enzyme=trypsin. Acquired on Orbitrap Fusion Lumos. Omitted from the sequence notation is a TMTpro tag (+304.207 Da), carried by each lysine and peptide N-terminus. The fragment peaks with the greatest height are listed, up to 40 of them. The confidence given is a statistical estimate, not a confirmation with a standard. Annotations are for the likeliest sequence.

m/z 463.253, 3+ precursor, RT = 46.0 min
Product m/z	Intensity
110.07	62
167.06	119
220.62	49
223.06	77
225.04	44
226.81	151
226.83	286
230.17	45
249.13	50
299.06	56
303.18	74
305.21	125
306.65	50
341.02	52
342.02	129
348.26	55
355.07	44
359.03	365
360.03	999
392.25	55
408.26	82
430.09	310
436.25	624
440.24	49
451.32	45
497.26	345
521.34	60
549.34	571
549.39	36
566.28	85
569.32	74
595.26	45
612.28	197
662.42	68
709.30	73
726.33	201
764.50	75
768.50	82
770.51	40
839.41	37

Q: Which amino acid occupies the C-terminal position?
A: It is arginine (R).

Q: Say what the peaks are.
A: y2 = 303.18 | y3 = 440.24 | y3^2 = 220.62 | y4 = 497.26 | y4^2 = 249.13 | y5 = 612.28 | y5^2 = 306.65 | y6 = 726.33 | y7 = 839.41 | b1 = 436.25 | b2 = 549.34 | b3 = 662.42 | y5-NH3 = 595.26 | y6-NH3 = 709.30 | a1 = 408.26 | a2 = 521.34 | immonium H = 110.07 | intact tag = 305.21

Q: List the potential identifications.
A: MLLNN[+0.9840]GHQR (firm, 99%)

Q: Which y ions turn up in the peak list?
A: y2, y3, y4, y5, y6 and y7.

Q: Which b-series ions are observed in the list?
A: b1, b2 and b3.

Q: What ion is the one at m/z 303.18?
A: The peak at m/z 303.18 belongs to y2, i.e. the last 2 residues (QR), charge 1+.

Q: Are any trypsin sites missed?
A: There are none.